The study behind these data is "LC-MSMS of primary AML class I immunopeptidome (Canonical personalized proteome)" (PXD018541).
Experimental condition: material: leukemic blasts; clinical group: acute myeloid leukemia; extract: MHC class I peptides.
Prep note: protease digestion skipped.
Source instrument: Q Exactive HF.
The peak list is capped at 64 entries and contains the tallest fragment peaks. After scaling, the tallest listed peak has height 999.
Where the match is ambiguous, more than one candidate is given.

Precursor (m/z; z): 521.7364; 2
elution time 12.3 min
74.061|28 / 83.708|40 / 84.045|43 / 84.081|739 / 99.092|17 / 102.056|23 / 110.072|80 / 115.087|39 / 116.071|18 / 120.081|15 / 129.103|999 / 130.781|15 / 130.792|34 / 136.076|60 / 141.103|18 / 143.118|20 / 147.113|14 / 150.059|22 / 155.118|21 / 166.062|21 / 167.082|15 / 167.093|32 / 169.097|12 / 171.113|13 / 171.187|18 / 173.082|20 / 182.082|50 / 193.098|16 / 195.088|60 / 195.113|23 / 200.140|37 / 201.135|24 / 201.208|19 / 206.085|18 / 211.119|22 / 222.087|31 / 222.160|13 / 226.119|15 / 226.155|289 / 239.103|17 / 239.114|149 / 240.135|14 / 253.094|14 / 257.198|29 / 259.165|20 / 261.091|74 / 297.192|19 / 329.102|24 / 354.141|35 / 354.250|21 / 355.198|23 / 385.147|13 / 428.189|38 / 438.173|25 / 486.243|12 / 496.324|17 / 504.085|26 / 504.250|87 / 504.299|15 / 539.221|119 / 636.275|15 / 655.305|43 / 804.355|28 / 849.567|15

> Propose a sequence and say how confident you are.
THDGQPKEM (0.99)

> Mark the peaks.
150.059 y1 +M; 504.250 y4 +PKE; 804.355 y7 +DGQ; 239.114 b2 +TH; 354.141 b3 +D; 206.085 b4^2 +G; 539.221 b5 +Q; 636.275 b6 +P; 261.091 y2-18; 486.243 y4-18; 74.061 a1; 211.119 a2; 84.045 immonium E-18; 84.081 immonium K-17; 102.056 immonium E; 110.072 immonium H

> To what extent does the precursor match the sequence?
Theory gives m/z 521.7347; the error is then +3.2 ppm.